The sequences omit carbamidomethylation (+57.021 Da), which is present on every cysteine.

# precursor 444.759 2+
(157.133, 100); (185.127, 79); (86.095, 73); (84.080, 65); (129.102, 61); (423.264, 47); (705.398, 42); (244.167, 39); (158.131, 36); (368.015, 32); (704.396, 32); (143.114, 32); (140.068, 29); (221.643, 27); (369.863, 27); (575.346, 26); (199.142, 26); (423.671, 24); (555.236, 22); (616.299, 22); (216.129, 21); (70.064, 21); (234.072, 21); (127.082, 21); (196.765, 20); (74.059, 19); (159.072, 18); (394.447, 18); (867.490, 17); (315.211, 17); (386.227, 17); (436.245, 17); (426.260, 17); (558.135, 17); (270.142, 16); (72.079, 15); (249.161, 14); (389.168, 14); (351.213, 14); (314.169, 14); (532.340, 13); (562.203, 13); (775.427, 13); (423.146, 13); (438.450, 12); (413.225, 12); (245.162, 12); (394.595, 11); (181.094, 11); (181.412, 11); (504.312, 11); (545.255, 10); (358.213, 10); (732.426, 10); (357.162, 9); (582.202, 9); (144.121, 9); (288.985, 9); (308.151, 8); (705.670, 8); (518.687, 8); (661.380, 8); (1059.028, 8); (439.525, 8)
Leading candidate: LAEAVK(carb)SK - 0.80; alternatively LAEAVKSK(carb) - 0.05
Too few site-determining ions to place the modification firmly.
From protein: mitochondrial processing peptidase (L484_021009, W9QID6)
Peaks accounted for (first sequence): immonium V 72.079; immonium K-NH3 84.080; immonium L/I 86.095; y1-H2O 129.102; a2 157.133; b2 185.127; y2-H2O 216.129; b3 314.169; p-NH3++ 436.245; y4 504.312; y5 575.346; y6 704.396; y7 775.427

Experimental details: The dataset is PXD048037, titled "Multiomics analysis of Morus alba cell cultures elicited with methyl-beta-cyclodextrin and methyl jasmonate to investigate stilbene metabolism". Organism: Morus alba. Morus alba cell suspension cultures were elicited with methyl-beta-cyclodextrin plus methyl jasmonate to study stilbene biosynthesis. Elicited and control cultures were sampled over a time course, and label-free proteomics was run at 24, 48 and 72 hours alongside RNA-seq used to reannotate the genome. Experimental condition: material: suspension culture cells; extract: total protein, phenol extraction, tryptic digest. The protease used was trypsin. Spectra were recorded on 6550 iFunnel Q-TOF LC/MS using CID fragmentation.